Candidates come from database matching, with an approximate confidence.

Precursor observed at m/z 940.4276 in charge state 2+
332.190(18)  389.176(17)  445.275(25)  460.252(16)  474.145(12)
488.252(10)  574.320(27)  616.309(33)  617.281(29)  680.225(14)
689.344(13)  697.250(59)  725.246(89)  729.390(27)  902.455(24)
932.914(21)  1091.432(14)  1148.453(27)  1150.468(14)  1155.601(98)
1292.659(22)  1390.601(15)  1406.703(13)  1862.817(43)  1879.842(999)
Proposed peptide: C[+39.9949]MAQNHPGVNVDELGQK - fair, 70%
Neutral mass: 1878.841 Da
Explained peaks:
332.19  y3
445.28  y4
474.15  b4
574.32  y5
689.34  y6
697.25  a6
725.25  b6
902.46  y8
1155.60  y11
1292.66  y12
1406.70  y13
1879.84  precursor

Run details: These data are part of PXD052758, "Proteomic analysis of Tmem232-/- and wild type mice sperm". Sample source (organism): Mus musculus. Sample conditions: material: sperm from caudal epididymis; time: 8 weeks old; multiplexed genotypes: Tmem232 knockout and wild type. For digestion, trypsin was used. Instrument | timsTOF Pro. Note that fragments of known charge are reported as if singly charged.